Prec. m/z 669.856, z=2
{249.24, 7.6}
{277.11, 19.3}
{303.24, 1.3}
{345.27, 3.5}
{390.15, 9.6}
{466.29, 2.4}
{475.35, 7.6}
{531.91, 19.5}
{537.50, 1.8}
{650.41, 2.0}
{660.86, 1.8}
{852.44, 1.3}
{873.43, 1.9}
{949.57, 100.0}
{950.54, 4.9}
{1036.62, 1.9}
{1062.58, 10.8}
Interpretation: LYIPSDLAYGAR
How sure: 99%
Modifications: none
Chemical formula: C62H95N15O18
Explained intensity: 96%
Bonds covered: 6 of 11
Observed mass: 1337.697 Da
Order not shown by the fragments: L1-Y2, S5-D6, L7-A8, G10-R12
Fragment matches: 303.24 is y3 | 466.29 is y4 | 650.41 is y6 | 852.44 is y8 | 949.57 is y9 | 475.35 is y9++ | 1062.58 is y10 | 531.91 is y10++ | 277.11 is b2 | 390.15 is b3 | 873.43 is b8 | 1036.62 is b9 | 249.24 is a2 | 950.54 is y9 isotope

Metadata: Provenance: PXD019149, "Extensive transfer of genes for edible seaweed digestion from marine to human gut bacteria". The sample is from Bacteroides thetaiotaomicron. Experimental condition: strain: 3731. Peptides were generated by digestion with trypsin. The spectra come from LTQ Orbitrap Classic, and fragmentation was by CID. Expect fragment mass errors of up to 0.5 m/z.